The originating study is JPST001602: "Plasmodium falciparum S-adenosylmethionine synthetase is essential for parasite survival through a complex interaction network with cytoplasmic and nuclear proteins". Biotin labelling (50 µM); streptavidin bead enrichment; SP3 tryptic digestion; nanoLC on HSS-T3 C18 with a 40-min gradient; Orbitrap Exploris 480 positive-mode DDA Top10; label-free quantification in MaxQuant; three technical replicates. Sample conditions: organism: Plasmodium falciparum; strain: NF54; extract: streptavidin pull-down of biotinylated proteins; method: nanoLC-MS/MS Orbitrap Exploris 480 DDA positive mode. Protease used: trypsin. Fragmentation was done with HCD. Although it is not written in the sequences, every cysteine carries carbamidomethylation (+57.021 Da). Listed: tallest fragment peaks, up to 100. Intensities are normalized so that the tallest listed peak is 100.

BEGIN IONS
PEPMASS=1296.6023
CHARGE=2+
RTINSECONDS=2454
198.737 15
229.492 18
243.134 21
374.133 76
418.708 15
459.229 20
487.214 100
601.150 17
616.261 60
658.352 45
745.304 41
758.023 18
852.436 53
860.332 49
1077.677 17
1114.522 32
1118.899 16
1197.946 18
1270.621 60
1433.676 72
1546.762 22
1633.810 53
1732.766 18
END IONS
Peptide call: FN(-nh3)EIEEDVSIYGVFDGHGGPNVSK
Confidence: 70%
Observed mass: 2591.190 Da
Peaks accounted for: 658.352 -> y7, 852.436 -> y9, 1114.522 -> y11, 1270.621 -> y13, 1433.676 -> y14, 1546.762 -> y15, 1633.810 -> y16, 374.133 -> b3, 487.214 -> b4, 616.261 -> b5, 745.304 -> b6, 860.332 -> b7, 243.134 -> int EI